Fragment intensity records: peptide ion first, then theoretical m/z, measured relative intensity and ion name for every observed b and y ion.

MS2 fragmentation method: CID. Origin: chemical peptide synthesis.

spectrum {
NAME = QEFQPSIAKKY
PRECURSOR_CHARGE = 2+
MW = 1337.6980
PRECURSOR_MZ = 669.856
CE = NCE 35
806.4771 = 999 = y7
579.3193 = 466 = b10++
310.1761 = 261 = y2
509.3082 = 215 = y4
1081.6040 = 202 = y9
541.3057 = 202 = y9++
405.1768 = 200 = b3
515.2719 = 174 = b9++
438.2711 = 111 = y3
533.2354 = 101 = b4
1029.5364 = 94 = b9
605.8270 = 78 = y10++
901.4414 = 72 = b8
258.1085 = 71 = b2
622.3923 = 62 = y5
830.4043 = 60 = b7
709.4243 = 49 = y6
934.5356 = 47 = y8
630.2882 = 46 = b5
403.7422 = 41 = y7++
1157.6313 = 24 = b10
467.7715 = 24 = y8++
717.3203 = 12 = b6
1210.6466 = 8 = y10
355.2158 = 5 = y6++
}

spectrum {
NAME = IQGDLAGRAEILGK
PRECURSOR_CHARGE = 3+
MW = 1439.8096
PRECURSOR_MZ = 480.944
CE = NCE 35
600.3408 = 999 = y12++
664.3701 = 499 = y13++
514.3166 = 116 = y10++
242.1499 = 113 = b2
598.3195 = 67 = b6
430.3024 = 20 = y4
457.7745 = 19 = y9++
414.1983 = 19 = b4
422.2560 = 18 = y8++
562.8066 = 15 = b11++
571.8300 = 13 = y11++
204.1343 = 8 = y2
655.3409 = 7 = b7
299.1714 = 6 = b3
441.7432 = 6 = b9++
647.8593 = 6 = b13++
506.2645 = 5 = b10++
317.2183 = 5 = y3
559.3450 = 4 = y5
619.3486 = 4 = b12++
630.3821 = 3 = y6
527.2824 = 3 = b5
406.2247 = 2 = b8++
1011.5218 = 2 = b10
147.1128 = 2 = y1
393.7452 = 2 = y7++
843.5047 = 1 = y8
1124.6058 = 1 = b11
786.4832 = 1 = y7
315.6947 = 1 = y6++
882.4792 = 1 = b9
280.1761 = 1 = y5++
}

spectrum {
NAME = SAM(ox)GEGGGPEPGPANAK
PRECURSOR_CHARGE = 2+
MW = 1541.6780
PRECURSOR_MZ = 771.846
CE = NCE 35
654.3569 = 999 = y7
889.3356 = 498 = b10
1051.5167 = 309 = y12
692.8117 = 218 = y15++
880.4523 = 205 = y9
937.4738 = 154 = y10
994.4952 = 125 = y11
1237.5808 = 96 = y14
663.2403 = 74 = b8
492.1759 = 67 = b5
500.2827 = 64 = y5
1211.4998 = 51 = b14
1325.5426 = 47 = b15
1043.4098 = 46 = b12
1396.5797 = 45 = b16
332.1928 = 34 = y3
606.2188 = 33 = b7
1180.5593 = 24 = y13
557.3042 = 23 = y6
549.1973 = 22 = b6
728.3303 = 13 = y16++
619.2940 = 12 = y14++
986.3884 = 12 = b11
526.2620 = 12 = y12++
363.1333 = 11 = b4
306.1118 = 9 = b3
392.2034 = 5 = y8++
760.2930 = 4 = b9
783.3995 = 4 = y8
403.2299 = 4 = y4
1140.4626 = 4 = b13
218.1499 = 3 = y2
1384.6162 = 1 = y15
590.7833 = 1 = y13++
469.2405 = 1 = y10++
}

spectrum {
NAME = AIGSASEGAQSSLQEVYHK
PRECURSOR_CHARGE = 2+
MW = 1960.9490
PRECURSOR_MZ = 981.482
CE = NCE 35
1346.6699 = 999 = y12
1090.5527 = 971 = y9
889.4212 = 915 = y17++
1218.6113 = 487 = y10
1003.5208 = 439 = y8
447.2350 = 328 = y3
1562.7445 = 318 = y14
1475.7125 = 300 = y13
1289.6484 = 279 = y11
803.4046 = 272 = y6
675.3461 = 256 = y5
781.8759 = 252 = y14++
916.4887 = 246 = y7
860.9105 = 220 = y16++
546.3035 = 216 = y4
1515.7285 = 207 = b16
817.3945 = 189 = y15++
872.4108 = 172 = b10
908.4290 = 163 = b18++
959.4429 = 132 = b11
1416.6602 = 106 = b15
945.9633 = 102 = y18++
744.3522 = 101 = b9
1678.7919 = 99 = b17
673.3151 = 82 = b8
673.8386 = 82 = y12++
1287.6176 = 82 = b14
616.2937 = 74 = b7
1633.7816 = 64 = y15
400.2191 = 63 = b5
1159.5590 = 50 = b13
284.1717 = 47 = y2
1815.8508 = 44 = b18
1777.8351 = 35 = y17
1046.4749 = 27 = b12
487.2511 = 27 = b6
738.3599 = 26 = y13++
645.3279 = 25 = y11++
329.1819 = 13 = b4
609.8093 = 12 = y10++
1720.8137 = 4 = y16
}

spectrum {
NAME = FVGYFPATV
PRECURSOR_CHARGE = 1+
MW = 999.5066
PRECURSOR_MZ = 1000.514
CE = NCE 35
387.2238 = 999 = y4
614.2973 = 700 = b5
883.4349 = 630 = b8
534.2922 = 513 = y5
782.3872 = 360 = b7
754.3770 = 200 = y7
697.3555 = 119 = y6
467.2289 = 85 = b4
711.3501 = 74 = b6
304.1656 = 17 = b3
853.4454 = 10 = y8
290.1711 = 2 = y3
}

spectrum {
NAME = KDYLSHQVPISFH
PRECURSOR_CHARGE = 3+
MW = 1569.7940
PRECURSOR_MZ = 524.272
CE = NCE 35
600.3140 = 999 = y5
436.7167 = 557 = b7++
486.2509 = 517 = b8++
721.8568 = 311 = y12++
699.3824 = 258 = y6
300.6606 = 187 = y5++
744.3675 = 142 = b6
708.3695 = 139 = b12++
664.3433 = 84 = y11++
390.1772 = 74 = y3
971.4945 = 60 = b8
582.8116 = 58 = y10++
156.0768 = 43 = y1
414.2242 = 43 = y7++
372.6874 = 42 = b6++
503.2613 = 39 = y4
482.7536 = 30 = y8++
634.8353 = 28 = b11++
827.4410 = 27 = y7
872.4261 = 26 = b7
591.3193 = 25 = b10++
303.1452 = 25 = y2
350.1949 = 21 = y6++
607.3086 = 18 = b5
244.1292 = 18 = b2
534.7773 = 11 = b9++
407.1925 = 5 = b3
526.2696 = 4 = y9++
964.4999 = 4 = y8
304.1579 = 4 = b5++
1051.5320 = 2 = y9
1164.6160 = 1 = y10
1268.6633 = 1 = b11
252.1343 = 1 = y4++
1068.5472 = 1 = b9
1181.6313 = 1 = b10
204.0999 = 1 = b3++
152.0762 = 1 = y2++
520.2766 = 1 = b4
}

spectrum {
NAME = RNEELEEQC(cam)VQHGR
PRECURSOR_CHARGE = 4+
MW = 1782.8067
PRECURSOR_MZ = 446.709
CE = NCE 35
571.7540 = 999 = y9++
507.2327 = 786 = y8++
529.2365 = 737 = b4
386.1852 = 469 = b6++
628.2960 = 431 = y10++
642.3206 = 297 = b5
321.6639 = 233 = b5++
378.6821 = 207 = y6++
265.1219 = 111 = b4++
400.1939 = 110 = b3
298.6668 = 80 = y5++
771.3632 = 77 = b6
271.1513 = 56 = b2
514.7358 = 49 = b8++
596.3263 = 41 = y5
369.1993 = 34 = y3
295.4767 = 26 = y7+++
594.7511 = 23 = b9++
644.2853 = 22 = b10++
537.2390 = 19 = b13+++
692.8173 = 16 = y11++
249.1326 = 16 = y4++
497.2579 = 14 = y4
462.2140 = 13 = y11+++
175.1190 = 10 = y1
185.1033 = 9 = y3++
199.4470 = 8 = y5+++
708.3146 = 8 = b11++
450.7065 = 7 = b7++
136.0793 = 7 = b2++
900.4058 = 7 = b7
232.1404 = 6 = y2
200.6006 = 6 = b3++
543.2425 = 6 = y13+++
252.7905 = 5 = y6+++
518.2318 = 4 = b12+++
756.3570 = 3 = y6
166.4241 = 2 = y4+++
805.3548 = 1 = b13++
757.3386 = 1 = y12++
884.4155 = 1 = y7
1028.4644 = 1 = b8
}

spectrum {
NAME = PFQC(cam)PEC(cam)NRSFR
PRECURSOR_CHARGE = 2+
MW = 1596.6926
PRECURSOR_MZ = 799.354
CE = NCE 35
533.2177 = 999 = b4
533.2484 = 999 = y8++
839.3941 = 926 = y6
373.1870 = 769 = b3
677.2930 = 719 = y10++
1423.5881 = 701 = b11
759.3130 = 635 = b6
409.2194 = 520 = y3
1189.4877 = 413 = b9
613.2637 = 407 = y9++
750.8271 = 362 = y11++
1065.4894 = 335 = y8
712.2977 = 296 = b11++
565.3205 = 250 = y4
322.1874 = 224 = y2
595.2475 = 224 = b9++
679.3634 = 217 = y5
919.3437 = 209 = b7
638.7635 = 193 = b10++
245.1284 = 186 = b2
1225.5201 = 151 = y9
1276.5198 = 142 = b10
420.2007 = 101 = y6++
630.2704 = 93 = b5
1033.3866 = 85 = b8
968.4366 = 33 = y7
1353.5786 = 21 = y10
}

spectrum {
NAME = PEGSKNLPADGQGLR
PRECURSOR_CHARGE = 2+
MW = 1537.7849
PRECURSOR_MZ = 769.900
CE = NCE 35
813.4213 = 999 = y8
530.3045 = 702 = y5
726.3781 = 526 = b7
1009.4949 = 426 = b10
1040.5483 = 314 = y10
656.8521 = 280 = y13++
926.5054 = 219 = y9
499.2511 = 105 = b5
716.3686 = 69 = y7
721.3734 = 69 = y14++
645.3315 = 59 = y6
371.1561 = 42 = b4
1168.6433 = 40 = y11
1364.6804 = 38 = b14
613.2940 = 34 = b6
345.2245 = 30 = y3
894.4680 = 29 = b9
1312.6968 = 29 = y13
584.8253 = 28 = y11++
284.1241 = 24 = b3
682.8439 = 22 = b14++
628.3413 = 22 = y12++
1194.5750 = 17 = b12
823.4308 = 17 = b8
597.7911 = 16 = b12++
1255.6753 = 16 = y12
227.1026 = 13 = b2
1066.5164 = 13 = b11
473.2831 = 10 = y4
412.2191 = 9 = b8++
288.2030 = 8 = y2
407.2143 = 7 = y8++
626.3018 = 6 = b13++
505.2511 = 5 = b10++
1251.5964 = 4 = b13
520.7778 = 4 = y10++
1441.7394 = 4 = y14
}

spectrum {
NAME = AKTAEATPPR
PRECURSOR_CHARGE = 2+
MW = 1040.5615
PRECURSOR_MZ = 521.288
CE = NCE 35
842.4366 = 999 = y8
501.2667 = 578 = b5
369.2245 = 524 = y3
741.3890 = 456 = y7
541.3093 = 386 = y5
670.3519 = 343 = y6
470.2722 = 335 = y4
200.1394 = 309 = b2
673.3515 = 281 = b7
572.3038 = 135 = b6
372.2242 = 127 = b4
301.1870 = 119 = b3
434.2322 = 103 = b9++
385.7058 = 63 = b8++
337.1794 = 55 = b7++
272.1717 = 47 = y2
175.1190 = 44 = y1
251.1370 = 37 = b5++
867.4570 = 11 = b9
}

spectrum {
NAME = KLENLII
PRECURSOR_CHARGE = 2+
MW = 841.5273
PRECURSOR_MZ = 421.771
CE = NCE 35
711.4399 = 999 = b6
356.2236 = 644 = b6++
598.3559 = 354 = b5
132.1019 = 209 = y1
245.1860 = 57 = y2
371.2289 = 26 = b3
485.2718 = 19 = b4
472.3130 = 17 = y4
358.2700 = 16 = y3
299.6816 = 13 = b5++
714.4396 = 9 = y6
601.3555 = 8 = y5
242.1863 = 6 = b2
243.1396 = 2 = b4++
}

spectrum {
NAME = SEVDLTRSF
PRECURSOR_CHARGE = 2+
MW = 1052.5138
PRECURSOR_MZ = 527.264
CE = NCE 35
837.4465 = 999 = y7
510.2671 = 965 = y4
738.3781 = 893 = y6
801.4101 = 809 = b7
217.0819 = 712 = b2
253.1183 = 498 = y2
409.2194 = 376 = y3
444.7247 = 328 = b8++
419.2269 = 288 = y7++
316.1503 = 283 = b3
623.3511 = 279 = y5
544.2613 = 278 = b5
431.1772 = 254 = b4
888.4421 = 230 = b8
645.3090 = 178 = b6
166.0863 = 144 = y1
401.2087 = 74 = b7++
483.7482 = 35 = y8++
369.6927 = 12 = y6++
312.1792 = 9 = y5++
966.4891 = 4 = y8
}

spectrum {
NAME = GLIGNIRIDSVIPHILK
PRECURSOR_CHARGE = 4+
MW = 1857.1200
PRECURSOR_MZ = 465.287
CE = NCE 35
170.7848 = 999 = y4+++
171.1128 = 999 = b2
607.3926 = 998 = y5
506.6436 = 655 = y13+++
284.1969 = 565 = b3
567.8477 = 349 = y10++
568.3453 = 349 = b6
563.3455 = 319 = y15+++
304.2000 = 282 = y5++
511.3057 = 217 = y9++
419.2689 = 182 = b8++
569.8326 = 182 = b11++
430.9346 = 181 = y11+++
360.7420 = 155 = y6++
571.3455 = 148 = b16+++
720.4767 = 134 = y6
520.2984 = 118 = b10++
410.2762 = 110 = y7++
341.2062 = 104 = y9+++
341.2183 = 104 = b4
378.9009 = 96 = y10+++
476.7823 = 93 = b9++
759.4617 = 88 = y13++
787.9725 = 87 = y14++
455.2613 = 85 = b5
362.7269 = 74 = b7++
373.2809 = 69 = y3
626.3746 = 59 = b12++
645.8983 = 59 = y11++
724.4464 = 55 = b7
260.1969 = 48 = y2
147.1128 = 46 = y1
533.6508 = 40 = b15+++
510.3398 = 39 = y4
702.4403 = 33 = y12++
856.5145 = 32 = b16++
799.9725 = 26 = b15++
819.5451 = 22 = y7
187.1441 = 21 = y3++
743.4304 = 17 = b14++
837.5305 = 17 = b8
906.5771 = 13 = y8
273.8532 = 7 = y7+++
203.1357 = 7 = y5+++
468.6293 = 6 = y12+++
1021.6041 = 5 = y9
1039.5895 = 5 = b10
952.5574 = 2 = b9
1134.6881 = 2 = y10
844.5145 = 1 = y15++
}